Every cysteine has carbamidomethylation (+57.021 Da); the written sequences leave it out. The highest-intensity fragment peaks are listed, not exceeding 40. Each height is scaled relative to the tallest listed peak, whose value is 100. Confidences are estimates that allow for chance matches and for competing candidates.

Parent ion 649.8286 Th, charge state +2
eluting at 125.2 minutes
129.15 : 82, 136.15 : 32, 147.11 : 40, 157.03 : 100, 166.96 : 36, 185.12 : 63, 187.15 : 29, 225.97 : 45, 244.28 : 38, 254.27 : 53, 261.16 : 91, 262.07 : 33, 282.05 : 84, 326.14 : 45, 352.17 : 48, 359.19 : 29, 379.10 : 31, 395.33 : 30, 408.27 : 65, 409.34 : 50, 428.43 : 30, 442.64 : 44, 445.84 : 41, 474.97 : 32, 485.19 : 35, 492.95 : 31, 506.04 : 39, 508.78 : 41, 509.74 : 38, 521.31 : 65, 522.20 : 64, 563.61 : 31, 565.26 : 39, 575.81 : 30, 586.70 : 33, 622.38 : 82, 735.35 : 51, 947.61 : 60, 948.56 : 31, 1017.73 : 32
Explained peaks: y1 +K = 147.11; y2 +N = 261.16; y3 +F = 408.27; y4 +L = 521.31; y5 +T = 622.38; y6 +I = 735.35; y8 +PD = 947.61; b2 +AI = 185.12; b3 +S(+79.97) = 352.17; y1-H2O = 129.15; y6-H2O^2 = 359.19; y8 13C = 948.56
Peptide matches:
1) AIS(+79.97)PDITLFNK [0.99]
Molecular formula: C56H92N13O20P; Explained intensity: 38%; Backbone bonds with an ion: 8 of 10; Protein: Kynurenine formamidase (BNA7, Q04066); Location: 7-17; Organism: Saccharomyces cerevisiae; Neutral mass: 1297.643 Da

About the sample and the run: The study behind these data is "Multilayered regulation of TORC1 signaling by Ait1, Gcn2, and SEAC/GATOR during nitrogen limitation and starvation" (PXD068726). organism=Saccharomyces cerevisiae. The proteins underwent trypsin digestion. The instrument was Orbitrap Fusion Lumos. Fragment tolerance: 0.5 m/z.